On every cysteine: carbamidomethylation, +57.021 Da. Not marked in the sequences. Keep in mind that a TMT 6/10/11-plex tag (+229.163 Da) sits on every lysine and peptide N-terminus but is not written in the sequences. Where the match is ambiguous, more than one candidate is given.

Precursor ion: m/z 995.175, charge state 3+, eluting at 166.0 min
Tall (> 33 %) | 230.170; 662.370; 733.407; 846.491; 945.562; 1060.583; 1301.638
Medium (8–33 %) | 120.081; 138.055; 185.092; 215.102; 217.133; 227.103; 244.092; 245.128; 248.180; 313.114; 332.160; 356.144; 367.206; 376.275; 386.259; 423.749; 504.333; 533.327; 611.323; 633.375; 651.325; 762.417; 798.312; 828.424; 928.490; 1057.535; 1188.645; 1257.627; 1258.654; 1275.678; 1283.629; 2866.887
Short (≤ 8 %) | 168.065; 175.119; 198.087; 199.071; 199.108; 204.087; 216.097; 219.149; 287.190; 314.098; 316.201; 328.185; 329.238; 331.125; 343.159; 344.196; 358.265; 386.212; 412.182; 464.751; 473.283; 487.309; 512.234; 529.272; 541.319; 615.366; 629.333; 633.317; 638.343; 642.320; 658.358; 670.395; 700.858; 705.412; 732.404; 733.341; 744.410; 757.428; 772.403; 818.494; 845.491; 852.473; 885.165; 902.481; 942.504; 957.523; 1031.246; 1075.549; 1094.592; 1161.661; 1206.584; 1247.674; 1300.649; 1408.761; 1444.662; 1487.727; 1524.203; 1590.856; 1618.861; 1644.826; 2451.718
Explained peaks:
376.275,y1
504.333,y2
633.375,y3
762.417,y4
287.190,b1
386.259,b2
533.327,b3
662.370,b4
733.407,b5
846.491,b6
945.562,b7
1060.583,b8
1188.645,b9
1275.678,b10
1618.861,b13
487.309,y2-17
615.366,y3-18
744.410,y4-18
1075.549,y7-64
1301.638,y9-64
1644.826,y12-64
1258.654,b10-17
358.265,a2
705.412,a5
818.494,a6
1247.674,a10
185.092,int(SP)
198.087,int(QS-18)
199.108,int(PE-28)
215.102,int(VD)
216.097,int(QS)
217.133,int(PF-28)
227.103,int(PE)
244.092,int(DQ)
245.128,int(PF)
313.114,int(DQS-18)
328.185,int(IVD)
331.125,int(DQS)
332.160,int(SPF)
343.159,int(VDQ)
344.196,int(PFV)
356.144,int(PEE)
120.081,F immonium
230.170,tag ion
Best match: GVFEAIVDQSPFVPEETM(ox)EEQK (0.99)
PTMs: oxidation on M18; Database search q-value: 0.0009; Protein match: Ribosomal RNA processing protein 1 homolog B (RRP1B, Q14684); Position in protein: 215-236; Protein's organism: Homo sapiens; Observed mass: 2982.503 Da

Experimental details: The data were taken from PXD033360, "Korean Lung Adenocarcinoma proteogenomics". Source organism: Homo sapiens. Conditions of this sample: material: lung tissue; clinical group: never-smoker lung adenocarcinoma without EGFR or ALK alteration; extract: tryptic peptides, high-pH reversed-phase fraction, global proteome; fraction: 12. Enzyme: trypsin. Mass spectrometer: Q Exactive. Fragmentation method: HCD.